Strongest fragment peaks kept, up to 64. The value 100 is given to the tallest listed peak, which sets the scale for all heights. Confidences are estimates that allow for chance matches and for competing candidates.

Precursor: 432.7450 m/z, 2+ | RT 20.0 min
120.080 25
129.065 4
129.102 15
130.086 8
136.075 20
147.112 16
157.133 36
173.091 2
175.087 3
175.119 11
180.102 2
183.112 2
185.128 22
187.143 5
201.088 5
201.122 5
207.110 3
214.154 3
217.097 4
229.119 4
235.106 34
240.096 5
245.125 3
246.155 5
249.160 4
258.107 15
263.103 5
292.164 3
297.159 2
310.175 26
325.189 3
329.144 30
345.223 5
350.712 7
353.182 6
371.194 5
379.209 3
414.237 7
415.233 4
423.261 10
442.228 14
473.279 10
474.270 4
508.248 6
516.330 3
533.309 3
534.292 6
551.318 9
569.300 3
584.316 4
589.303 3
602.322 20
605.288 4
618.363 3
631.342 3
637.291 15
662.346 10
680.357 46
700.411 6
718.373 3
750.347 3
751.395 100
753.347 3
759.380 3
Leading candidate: IAEQIYK
Confidence in the match: very high
Alternative assignments: none found
Molecular formula: C40H65N9O12
Error: +0.2 ppm
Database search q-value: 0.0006
Neutral mass: 863.475 Da
Residues the ladder does not order: none
Labelled peaks: 129.102 y1-H2O, 130.086 y1-NH3, 136.075 imm(Y), 147.112 y1, 157.133 a2, 173.091 int. AE-CO, 185.128 b2, 201.088 int. AE, 240.096 int. EQ-H2O, 258.107 int. EQ, 292.164 y2-H2O, 310.175 y2, 329.144 int. AEQ, 423.261 y3, 442.228 b4, 533.309 y4-H2O, 534.292 y4-NH3, 551.318 y4, 662.346 y5-H2O, 680.357 y5, 718.373 b6, 751.395 y6

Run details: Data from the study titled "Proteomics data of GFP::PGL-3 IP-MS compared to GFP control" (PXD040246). Sampled organism(s): Caenorhabditis elegans. The peptides result from digestion with trypsin. Setup: Orbitrap Exploris 480, HCD.